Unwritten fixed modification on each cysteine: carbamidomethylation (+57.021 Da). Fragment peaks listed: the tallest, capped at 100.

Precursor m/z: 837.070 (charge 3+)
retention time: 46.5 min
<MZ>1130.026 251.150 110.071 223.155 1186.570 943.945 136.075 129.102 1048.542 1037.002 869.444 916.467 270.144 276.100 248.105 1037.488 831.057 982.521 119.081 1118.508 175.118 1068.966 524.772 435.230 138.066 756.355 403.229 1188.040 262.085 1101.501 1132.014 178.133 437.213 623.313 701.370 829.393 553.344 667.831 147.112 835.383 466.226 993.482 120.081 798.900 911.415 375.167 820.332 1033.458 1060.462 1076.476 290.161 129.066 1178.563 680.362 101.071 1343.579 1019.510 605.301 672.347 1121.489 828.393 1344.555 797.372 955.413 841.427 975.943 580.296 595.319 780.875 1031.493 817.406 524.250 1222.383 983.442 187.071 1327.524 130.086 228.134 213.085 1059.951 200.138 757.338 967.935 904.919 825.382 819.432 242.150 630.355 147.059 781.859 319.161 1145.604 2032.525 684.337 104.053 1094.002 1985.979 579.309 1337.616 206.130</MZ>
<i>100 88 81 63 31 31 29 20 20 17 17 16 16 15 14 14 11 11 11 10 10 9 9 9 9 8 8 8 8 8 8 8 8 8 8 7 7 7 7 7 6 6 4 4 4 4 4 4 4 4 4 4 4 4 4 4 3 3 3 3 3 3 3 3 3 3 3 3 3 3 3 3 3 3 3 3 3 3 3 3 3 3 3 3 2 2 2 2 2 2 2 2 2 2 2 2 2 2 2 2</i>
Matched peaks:
y1: 175.118
y6: 701.370
y8: 916.467
y9: 1031.493
y10: 1178.563
y11^2: 667.831
y13^2: 780.875
y16^2: 943.945
y17: 1985.979
y17^2: 993.482
y18^2: 1037.002
y19^2: 1101.501
y20^2: 1130.026
y21^2: 1186.570
b2: 251.150
b4: 437.213
b5: 524.250
b6: 623.313
b8: 835.383
b14^2: 797.372
b16^2: 904.919
b18^2: 1033.458
y6-17: 684.337
y14-17^2: 829.393
b3-18: 290.161
b6-18: 605.301
b9-18^2: 466.226
a2: 223.155
a6: 595.319
precursor-18^3: 831.057
int(GE): 187.071
int(PD): 213.085
immonium Q: 101.071
immonium H: 110.071
immonium F: 120.081
Candidate peptides:
* HLGESVPDNPERFDSQPCVLGR	0.99
Modified residues: only the fixed ones | Elemental formula: C106H165N33O36S | Calculated monoisotopic mass: 2508.1816 Da | Protein match: Butyrophilin subfamily 2 member A1 (BTN2A1, Q7KYR7) | Taxon: Homo sapiens | Precursor neutral mass: 2508.188 Da

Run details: Sample origin: Homo sapiens. Recorded for this sample: material: ejaculated spermatozoa. Protease: trypsin. Method used for fragmentation: HCD.